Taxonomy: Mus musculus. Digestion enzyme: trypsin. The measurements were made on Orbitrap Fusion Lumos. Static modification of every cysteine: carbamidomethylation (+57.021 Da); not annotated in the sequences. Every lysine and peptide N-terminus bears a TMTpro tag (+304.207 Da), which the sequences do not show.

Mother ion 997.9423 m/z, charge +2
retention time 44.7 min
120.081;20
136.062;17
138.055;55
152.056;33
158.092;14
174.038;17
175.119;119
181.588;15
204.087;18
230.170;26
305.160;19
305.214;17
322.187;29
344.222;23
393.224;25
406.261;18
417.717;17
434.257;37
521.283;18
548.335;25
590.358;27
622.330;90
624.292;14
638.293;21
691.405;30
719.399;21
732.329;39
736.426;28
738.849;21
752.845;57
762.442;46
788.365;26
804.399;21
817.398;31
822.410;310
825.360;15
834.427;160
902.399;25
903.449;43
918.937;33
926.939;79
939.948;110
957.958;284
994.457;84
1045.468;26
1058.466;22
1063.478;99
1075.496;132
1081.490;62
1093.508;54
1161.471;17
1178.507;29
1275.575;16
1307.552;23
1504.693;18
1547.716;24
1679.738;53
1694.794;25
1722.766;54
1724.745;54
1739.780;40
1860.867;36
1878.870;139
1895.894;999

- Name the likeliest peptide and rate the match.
  EREDS[Phospho]GDAETQAFR
Confidence in the match: 99%

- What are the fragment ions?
  immonium F	120.081
y1-NH3	158.092
y1	175.119
y2-NH3	305.160
tag ion	305.214
y2	322.187
y3	393.224
a1	406.261
b1	434.257
y4	521.283
b2	590.358
y5	622.330
b9-H3PO4++	638.293
a3	691.405
b3	719.399
y13-H3PO4++	732.329
b11-H3PO4++	752.845
b12-H3PO4++	788.365
y7-H2O	804.399
b4-NH3	817.398
y7	822.410
b4	834.427
b5-H3PO4	903.449
y9	994.457
y10-H3PO4	1063.478
b7-H3PO4	1075.496
y11-H3PO4	1178.507
b9-H3PO4	1275.575
y12-H3PO4	1307.552
b11-H3PO4	1504.693

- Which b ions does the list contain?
  b1, b2, b3 and b4.

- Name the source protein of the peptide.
  Bromodomain-containing protein 7 (Brd7, O88665), residues 275 to 288.